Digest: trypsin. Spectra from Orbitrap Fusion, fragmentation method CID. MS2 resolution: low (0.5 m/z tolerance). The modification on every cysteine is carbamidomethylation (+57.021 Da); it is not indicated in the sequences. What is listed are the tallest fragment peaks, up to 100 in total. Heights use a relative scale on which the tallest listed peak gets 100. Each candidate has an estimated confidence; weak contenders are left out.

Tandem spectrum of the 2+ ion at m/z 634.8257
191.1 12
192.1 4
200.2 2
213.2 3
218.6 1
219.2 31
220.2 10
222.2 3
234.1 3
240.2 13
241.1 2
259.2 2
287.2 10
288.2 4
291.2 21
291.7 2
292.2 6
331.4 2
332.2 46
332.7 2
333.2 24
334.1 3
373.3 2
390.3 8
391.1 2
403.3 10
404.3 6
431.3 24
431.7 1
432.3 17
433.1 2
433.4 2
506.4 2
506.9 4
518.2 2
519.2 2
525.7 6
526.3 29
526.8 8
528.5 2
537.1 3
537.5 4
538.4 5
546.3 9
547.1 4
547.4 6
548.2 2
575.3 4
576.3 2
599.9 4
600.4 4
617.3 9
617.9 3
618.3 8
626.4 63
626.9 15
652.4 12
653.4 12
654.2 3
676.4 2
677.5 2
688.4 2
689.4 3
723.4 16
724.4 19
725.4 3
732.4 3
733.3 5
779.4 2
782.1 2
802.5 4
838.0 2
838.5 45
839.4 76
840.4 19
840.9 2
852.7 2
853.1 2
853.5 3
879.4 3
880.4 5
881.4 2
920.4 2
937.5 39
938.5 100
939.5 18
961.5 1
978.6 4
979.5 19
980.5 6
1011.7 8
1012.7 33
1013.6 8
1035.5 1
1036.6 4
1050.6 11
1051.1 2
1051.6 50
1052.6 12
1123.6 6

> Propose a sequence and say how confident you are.
AFIVDADFVGSK [confident, 99%]

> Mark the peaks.
234.1	y2
291.2	y3
390.3	y4
652.4	y6
723.4	y7
838.5	y8
937.5	y9
1050.6	y10
219.2	b2
332.2	b3
431.3	b4
546.3	b5
617.3	b6
732.4	b7
879.4	b8
978.6	b9
373.3	y4-17
191.1	a2
403.3	a4
391.1	y4 isotope

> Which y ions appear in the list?
y2, y3, y4, y6, y7, y8, y9 and y10.

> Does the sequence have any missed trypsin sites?
The peptide contains none.

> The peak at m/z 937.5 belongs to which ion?
The ion y9 accounts for m/z 937.5: the last 9 residues (VDADFVGSK), charge 1+.